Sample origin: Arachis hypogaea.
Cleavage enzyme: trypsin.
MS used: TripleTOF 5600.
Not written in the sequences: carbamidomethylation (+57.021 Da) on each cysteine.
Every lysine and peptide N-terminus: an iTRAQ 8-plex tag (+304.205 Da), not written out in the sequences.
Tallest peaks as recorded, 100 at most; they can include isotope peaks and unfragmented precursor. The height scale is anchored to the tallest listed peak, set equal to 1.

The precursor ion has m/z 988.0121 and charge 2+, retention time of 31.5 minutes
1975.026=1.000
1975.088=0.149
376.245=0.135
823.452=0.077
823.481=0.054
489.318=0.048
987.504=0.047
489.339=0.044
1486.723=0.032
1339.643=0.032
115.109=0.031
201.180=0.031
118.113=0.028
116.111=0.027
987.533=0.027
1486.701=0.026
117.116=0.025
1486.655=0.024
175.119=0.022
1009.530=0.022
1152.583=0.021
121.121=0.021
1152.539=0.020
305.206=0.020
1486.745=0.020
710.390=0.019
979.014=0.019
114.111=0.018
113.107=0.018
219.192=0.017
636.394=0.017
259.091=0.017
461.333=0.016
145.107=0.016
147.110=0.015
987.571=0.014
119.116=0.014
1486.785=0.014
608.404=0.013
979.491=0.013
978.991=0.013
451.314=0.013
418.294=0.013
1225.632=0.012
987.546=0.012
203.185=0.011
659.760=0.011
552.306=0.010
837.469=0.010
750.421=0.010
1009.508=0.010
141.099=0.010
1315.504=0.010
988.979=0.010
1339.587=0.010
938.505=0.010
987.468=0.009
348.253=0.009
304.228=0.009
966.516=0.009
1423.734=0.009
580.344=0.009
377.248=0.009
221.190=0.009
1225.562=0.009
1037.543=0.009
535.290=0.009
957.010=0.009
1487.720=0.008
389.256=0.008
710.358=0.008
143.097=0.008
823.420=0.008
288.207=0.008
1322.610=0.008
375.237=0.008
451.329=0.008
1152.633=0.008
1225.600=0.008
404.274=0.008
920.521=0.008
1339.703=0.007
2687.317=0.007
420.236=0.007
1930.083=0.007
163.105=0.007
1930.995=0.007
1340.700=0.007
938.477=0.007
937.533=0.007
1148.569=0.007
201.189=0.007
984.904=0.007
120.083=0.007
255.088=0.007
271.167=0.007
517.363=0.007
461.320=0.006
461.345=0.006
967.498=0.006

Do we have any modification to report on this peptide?
No, none to report.

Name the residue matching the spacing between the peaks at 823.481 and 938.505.
The distance between the peaks is 115.024, which fits the residue mass of aspartate (D), 115.027.

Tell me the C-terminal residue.
Arginine [R].

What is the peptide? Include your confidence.
* AIFNSEADIGTYTIR, 0.99

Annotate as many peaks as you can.
b1 = 376.245, y7 = 823.481, b2 = 489.339, y13 = 1486.723, y12 = 1339.643, tag reporter = 115.109, tag reporter = 118.113, tag reporter = 116.111, tag reporter = 117.116, y1 = 175.119, y9 = 1009.530, b8 = 1152.583, tag reporter = 121.121, y6 = 710.390, precursor-H2O++ = 979.014, tag reporter = 114.111, tag reporter = 113.107, b3 = 636.394, a2 = 461.333, tag reporter = 119.116, a3 = 608.404, y4 = 552.306, b5 = 837.469, y8 = 938.505, a1 = 348.253, b6 = 966.516, b11 = 1423.734, b1 iso1 = 377.248, b7 = 1037.543, y4-NH3 = 535.290, y13 iso1 = 1487.720, y3 = 389.256, y2 = 288.207, y12-NH3 = 1322.610, y11 = 1225.600

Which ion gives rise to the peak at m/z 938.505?
m/z 938.505 = y8; the last 8 residues (DIGTYTIR), charge 1+.

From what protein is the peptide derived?
NmrA-like domain-containing protein (Ahy_A07g034479, A0A445CBX6), residues 189 to 203.